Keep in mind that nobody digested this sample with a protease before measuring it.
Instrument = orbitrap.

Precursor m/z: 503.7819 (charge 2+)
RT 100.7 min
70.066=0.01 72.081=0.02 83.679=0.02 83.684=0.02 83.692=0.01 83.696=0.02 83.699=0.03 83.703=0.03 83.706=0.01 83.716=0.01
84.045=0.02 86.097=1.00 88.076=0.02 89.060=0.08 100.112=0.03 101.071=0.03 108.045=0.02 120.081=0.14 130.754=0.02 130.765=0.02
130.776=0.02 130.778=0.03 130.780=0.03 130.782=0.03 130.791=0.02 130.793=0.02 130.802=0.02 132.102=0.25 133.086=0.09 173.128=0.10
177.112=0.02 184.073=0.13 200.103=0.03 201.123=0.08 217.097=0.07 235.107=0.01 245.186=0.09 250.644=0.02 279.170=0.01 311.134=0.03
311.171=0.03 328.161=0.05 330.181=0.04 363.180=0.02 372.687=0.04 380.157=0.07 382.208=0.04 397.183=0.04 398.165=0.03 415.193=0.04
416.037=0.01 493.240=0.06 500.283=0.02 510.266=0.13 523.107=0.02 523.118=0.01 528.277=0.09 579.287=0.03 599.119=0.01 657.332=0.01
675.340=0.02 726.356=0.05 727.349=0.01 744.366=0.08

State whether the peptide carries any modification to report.
None.

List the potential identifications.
{"QAQSIFSLL": "very high"}

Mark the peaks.
84.045 = immonium Q-NH3; 86.097 = immonium L/I; 101.071 = a1; 120.081 = immonium F; 132.102 = y1; 173.128 = int(SI-CO); 200.103 = b2; 201.123 = int(SI); 217.097 = int(FS-H2O); 235.107 = int(FS); 245.186 = y2; 311.134 = b3-NH3; 328.161 = b3; 397.183 = b4-H2O; 398.165 = b4-NH3; 415.193 = b4; 500.283 = a5; 510.266 = b5-H2O; 528.277 = b5; 657.332 = b6-H2O; 675.340 = b6; 744.366 = b7-H2O

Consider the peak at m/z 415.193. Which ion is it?
You are looking at b4 at m/z 415.193, which corresponds to the first 4 residues (QAQS), charge 1+.

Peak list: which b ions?
b2, b3, b4, b5 and b6.